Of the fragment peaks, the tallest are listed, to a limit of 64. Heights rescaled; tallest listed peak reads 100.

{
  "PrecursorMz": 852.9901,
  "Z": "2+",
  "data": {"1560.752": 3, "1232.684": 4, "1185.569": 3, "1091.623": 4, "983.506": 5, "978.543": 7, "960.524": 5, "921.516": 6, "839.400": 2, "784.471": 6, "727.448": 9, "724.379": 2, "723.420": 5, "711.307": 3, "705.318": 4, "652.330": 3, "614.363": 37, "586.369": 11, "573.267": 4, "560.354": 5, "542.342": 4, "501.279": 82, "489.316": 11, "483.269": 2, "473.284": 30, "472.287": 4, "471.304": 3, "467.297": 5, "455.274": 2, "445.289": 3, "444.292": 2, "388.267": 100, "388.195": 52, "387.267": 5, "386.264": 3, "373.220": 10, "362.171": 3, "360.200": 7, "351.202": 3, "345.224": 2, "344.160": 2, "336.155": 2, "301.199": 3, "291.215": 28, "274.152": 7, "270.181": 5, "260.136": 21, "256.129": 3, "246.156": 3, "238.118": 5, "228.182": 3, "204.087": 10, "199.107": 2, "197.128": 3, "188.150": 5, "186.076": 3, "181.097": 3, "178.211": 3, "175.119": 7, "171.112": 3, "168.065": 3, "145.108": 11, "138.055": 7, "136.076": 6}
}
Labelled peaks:
291.215  y1 +K[iTRAQ4plex]
388.267  y2 +P
489.316  y3 +T
560.354  y4 +A
723.420  y5 +Y
921.516  y7 +PT
978.543  y8 +G
1091.623  y9 +L
260.136  b1 +[iTRAQ4plex]-D
388.195  b2 +Q
501.279  b3 +L
614.363  b4 +L
727.448  b5 +L
784.471  b6 +G
471.304  y3-H2O
472.287  y3-NH3
542.342  y4-H2O
960.524  y8-H2O
483.269  b3-H2O
360.200  a2
473.284  a3
586.369  a4
171.112  internal LG
181.097  internal PT-H2O
199.107  internal PT
238.118  internal GPT-H2O
256.129  internal GPT
336.155  internal TYA
344.160  internal PTY-H2O
362.171  internal PTY
136.076  Y immonium
145.108  cleaved tag
Match: [iTRAQ4plex]-DQLLLGPTYATPK[iTRAQ4plex]
Match confidence: 99%
Molecular formula: C73[13C]6H129N17[15N]2O22
Mass error: -2.6 ppm
Observed mass: 1703.966 Da

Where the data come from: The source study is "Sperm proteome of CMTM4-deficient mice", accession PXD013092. The sample material stems from Mus musculus. Recorded for this sample: material: sperm; itraq mix: Cmtm4 knockout and wild type. Protease used: trypsin. Instrument of acquisition: Q Exactive.